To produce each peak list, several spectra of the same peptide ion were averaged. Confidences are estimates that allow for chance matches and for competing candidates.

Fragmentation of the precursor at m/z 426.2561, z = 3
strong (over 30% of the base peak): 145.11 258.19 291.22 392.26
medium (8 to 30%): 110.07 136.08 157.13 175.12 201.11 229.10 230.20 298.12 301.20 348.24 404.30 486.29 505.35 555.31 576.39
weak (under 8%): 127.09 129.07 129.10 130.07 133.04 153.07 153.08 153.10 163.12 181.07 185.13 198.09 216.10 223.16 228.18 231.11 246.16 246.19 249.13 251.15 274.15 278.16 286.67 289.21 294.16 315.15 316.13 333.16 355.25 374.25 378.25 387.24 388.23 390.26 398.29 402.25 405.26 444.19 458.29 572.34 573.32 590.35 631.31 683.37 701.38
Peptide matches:
1. (itraq4)-IPMSQAITK(itraq4) | 99%
Formula: C51[13C]6H101N13[15N]2O15S | Intensity explained: 69% | Bonds covered: 8 of 8 | Residues whose order the peaks leave open: none
Annotated peaks: 145.11 [intact tag]; 157.13 [internal-AI-CO]; 185.13 [internal-AI]; 198.09 [internal-SQ-H2O]; 201.11 [internal-PM-CO]; 216.10 [internal-SQ]; 229.10 [internal-PM]; 230.20 [a1]; 258.19 [b1]; 291.22 [y1]; 298.12 [internal-PMS-H2O]; 316.13 [internal-PMS]; 355.25 [b2]; 374.25 [y2-H2O]; 387.24 [y6-H2O++]; 392.26 [y2]; 444.19 [internal-PMSQ]; 458.29 [a3]; 486.29 [b3]; 505.35 [y3]; 555.31 [b4-H2O]; 573.32 [b4]; 576.39 [y4]; 683.37 [b5-H2O]; 701.38 [b5]

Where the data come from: Taxonomy: Plasmodium falciparum. The experiment used HCD for fragmentation.